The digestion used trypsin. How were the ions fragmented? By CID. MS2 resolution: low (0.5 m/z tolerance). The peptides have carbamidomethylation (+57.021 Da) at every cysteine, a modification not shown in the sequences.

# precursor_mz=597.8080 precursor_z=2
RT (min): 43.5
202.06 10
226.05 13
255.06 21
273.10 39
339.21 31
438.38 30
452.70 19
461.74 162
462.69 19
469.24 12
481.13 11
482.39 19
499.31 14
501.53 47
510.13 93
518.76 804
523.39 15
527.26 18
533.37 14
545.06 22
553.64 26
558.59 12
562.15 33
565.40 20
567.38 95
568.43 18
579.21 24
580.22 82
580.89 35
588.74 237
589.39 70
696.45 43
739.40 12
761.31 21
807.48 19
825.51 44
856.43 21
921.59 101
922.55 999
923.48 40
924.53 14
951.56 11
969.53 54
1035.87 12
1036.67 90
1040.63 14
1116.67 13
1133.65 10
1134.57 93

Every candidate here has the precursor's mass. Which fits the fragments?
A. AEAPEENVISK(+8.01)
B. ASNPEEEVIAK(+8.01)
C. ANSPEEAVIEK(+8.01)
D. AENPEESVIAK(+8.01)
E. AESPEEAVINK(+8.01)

Answer: B
Match counts for b and y ions: 5 for A, 16 for B, 9 for C, 7 for D and 3 for E.

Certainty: high
Assignments: 255.06 is b3-H2O | 273.10 is b3 | 339.21 is y3 | 438.38 is y4 | 461.74 is y8(2+) | 499.31 is b5 | 518.76 is y9(2+) | 567.38 is y5 | 568.43 is y5 13C | 588.74 is p-H2O(2+) | 696.45 is y6 | 825.51 is y7 | 856.43 is b8 | 922.55 is y8 | 923.48 is y8 13C | 969.53 is b9 | 1036.67 is y9